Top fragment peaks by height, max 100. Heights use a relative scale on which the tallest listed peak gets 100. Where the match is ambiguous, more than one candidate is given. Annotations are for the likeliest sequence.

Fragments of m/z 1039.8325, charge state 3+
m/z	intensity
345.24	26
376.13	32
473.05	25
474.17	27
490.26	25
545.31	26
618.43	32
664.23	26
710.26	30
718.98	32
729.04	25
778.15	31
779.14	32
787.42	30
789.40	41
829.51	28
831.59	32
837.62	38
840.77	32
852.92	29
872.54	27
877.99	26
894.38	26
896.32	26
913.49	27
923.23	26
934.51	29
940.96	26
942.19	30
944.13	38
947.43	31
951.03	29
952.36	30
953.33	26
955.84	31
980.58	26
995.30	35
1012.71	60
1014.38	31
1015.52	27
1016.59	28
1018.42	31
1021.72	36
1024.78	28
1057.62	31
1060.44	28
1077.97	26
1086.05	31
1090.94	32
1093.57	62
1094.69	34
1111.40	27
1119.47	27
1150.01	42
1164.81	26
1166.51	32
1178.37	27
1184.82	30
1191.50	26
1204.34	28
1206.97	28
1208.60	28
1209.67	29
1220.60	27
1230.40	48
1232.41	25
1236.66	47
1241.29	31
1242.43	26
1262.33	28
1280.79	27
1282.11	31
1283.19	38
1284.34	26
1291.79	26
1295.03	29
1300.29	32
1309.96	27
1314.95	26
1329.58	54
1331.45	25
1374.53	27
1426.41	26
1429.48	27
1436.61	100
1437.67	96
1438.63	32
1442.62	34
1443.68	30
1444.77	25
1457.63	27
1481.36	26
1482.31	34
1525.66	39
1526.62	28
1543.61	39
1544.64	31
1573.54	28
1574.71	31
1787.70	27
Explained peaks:
376.13,y1+ +K(tmt)
490.26,y2+ +N
618.43,y3+ +Q
1093.57,y7+
1208.60,y8+ +D
1436.61,y10+ +PM
718.98,y10++
787.42,y11++ +H
1787.70,y13+ +IT
894.38,y13++
944.13,y14++ +V
1164.81,y17++ +YYD
345.24,b1+ +(tmt)-D
474.17,b2+ +E
545.31,b3+ +A
789.40,b5+ +ED
952.36,b6+ +Y
1230.40,b8+ +YD
1329.58,b9+ +V
1442.62,b10+ +I
1543.61,b11+ +T
840.77,b12++ +H
1012.71,b15++ +PMD
1086.05,b16++ +F
1150.01,b17++ +Q
1191.50,b18-H2O++ or y8-NH3+
1094.69,y7+ 13C
1437.67,y10+ 13C
1443.68,b10+ 13C
1544.64,b11+ 13C
Proposed peptide: (tmt)-DEAEDYYDVITHPMDFQTVQNK(tmt) selected as M+1 [90%]
Mods: a TMT 6/10/11-plex tag on the N-terminus and a TMT 6/10/11-plex tag on K22
Calculated mass: 3115.4850 Da
Intensity explained: 36%
Protein's organism: Homo sapiens
Residues the ladder does not order: E4-D5, Y7-D8, P13-M14, T18-V19

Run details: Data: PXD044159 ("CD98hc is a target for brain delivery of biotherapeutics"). The sample is from Homo sapiens. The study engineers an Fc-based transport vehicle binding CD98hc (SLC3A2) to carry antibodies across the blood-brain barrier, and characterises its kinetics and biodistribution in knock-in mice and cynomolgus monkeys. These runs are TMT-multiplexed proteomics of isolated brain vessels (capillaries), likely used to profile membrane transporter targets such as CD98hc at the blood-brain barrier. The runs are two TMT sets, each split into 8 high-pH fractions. The sample was digested using trypsin. MS instrument: Orbitrap Fusion | fragmentation: CID. The fragment scans are low resolution (about ±0.5 m/z).